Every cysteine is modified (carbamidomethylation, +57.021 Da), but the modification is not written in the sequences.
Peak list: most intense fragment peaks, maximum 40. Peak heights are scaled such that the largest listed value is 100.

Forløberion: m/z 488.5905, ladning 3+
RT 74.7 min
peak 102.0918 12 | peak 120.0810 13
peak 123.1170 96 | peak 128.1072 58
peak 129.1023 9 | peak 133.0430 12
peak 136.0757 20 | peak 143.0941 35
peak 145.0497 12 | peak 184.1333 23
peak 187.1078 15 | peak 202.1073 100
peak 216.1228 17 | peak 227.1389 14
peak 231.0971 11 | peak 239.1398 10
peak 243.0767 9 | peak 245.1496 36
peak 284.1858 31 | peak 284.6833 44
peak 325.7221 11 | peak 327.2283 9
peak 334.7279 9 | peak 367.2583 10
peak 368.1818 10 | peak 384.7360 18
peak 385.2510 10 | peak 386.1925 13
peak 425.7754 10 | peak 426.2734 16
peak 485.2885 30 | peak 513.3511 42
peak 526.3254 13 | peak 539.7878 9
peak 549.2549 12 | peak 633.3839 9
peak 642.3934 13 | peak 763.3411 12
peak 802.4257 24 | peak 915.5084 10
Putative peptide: [+42.0106]-ITEYLCEPLRK
Match confidence: good
Calculated mass: 1462.7490 Da
Share of listed intensity explained: 28%
Stretches of unproven order: I1-E3, P8-K11
Peaks accounted for: 513.3511 (y4); 642.3934 (y5); 802.4257 (y6); 915.5084 (y7); 539.7878 (y8(2+)); 386.1925 (b3); 549.2549 (b4); 129.1023 (y1-H2O); 239.1398 (b2-H2O); 368.1818 (b3-H2O); 128.1072 (a1); 133.0430 (C(cam) immonium); 136.0757 (Y immonium)

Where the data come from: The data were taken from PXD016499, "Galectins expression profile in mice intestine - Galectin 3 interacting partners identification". Taxon: Mus musculus. The sample: strain: C57BL/6; material: jejunum enterocytes. The digest was prepared with trypsin. Frag. method: HCD.